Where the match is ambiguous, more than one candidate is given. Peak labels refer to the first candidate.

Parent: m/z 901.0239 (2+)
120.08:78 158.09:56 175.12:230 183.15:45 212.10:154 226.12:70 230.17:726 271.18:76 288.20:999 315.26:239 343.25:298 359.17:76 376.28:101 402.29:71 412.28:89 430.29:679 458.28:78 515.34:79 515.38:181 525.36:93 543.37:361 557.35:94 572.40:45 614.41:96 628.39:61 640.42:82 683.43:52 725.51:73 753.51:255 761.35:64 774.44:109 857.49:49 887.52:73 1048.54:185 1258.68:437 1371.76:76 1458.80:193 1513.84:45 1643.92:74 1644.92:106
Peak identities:
175.12: y1 +R
288.20: y2 +L
1048.54: y9
1258.68: y11 +PL
1371.76: y12 +L
1458.80: y13 +S
343.25: b1 +[+229.1629]-I
430.29: b2 +S
543.37: b3 +L
640.42: b4 +P
753.51: b5 +L
1513.84: b12
158.09: y1-NH3
271.18: y2-NH3
412.28: b2-H2O
525.36: b3-H2O
315.26: a1
402.29: a2
515.38: a3
725.51: a5
212.10: internal PN
359.17: internal PNF
120.08: immonium F
230.17: intact tag
Proposed peptide: [+229.1629]-ISLPLPNFSSLN[+0.9840]LR
Confidence: 95%
Not ruled out: n/a
Cleavages seen: 7 of 13 | From protein: Vimentin (VIM, P08670) | Residues: 411-424 | Measured neutral mass: 1800.033 Da | Residues the ladder does not order: P6-N12

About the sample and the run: Species of origin: Homo sapiens. Recorded for this sample: material: lung tissue; clinical group: never-smoker lung adenocarcinoma without EGFR or ALK alteration; extract: tryptic peptides, high-pH reversed-phase fraction, global proteome; fraction: 2. Digested with trypsin. Acquisition details: instrument Q Exactive, fragmentation HCD.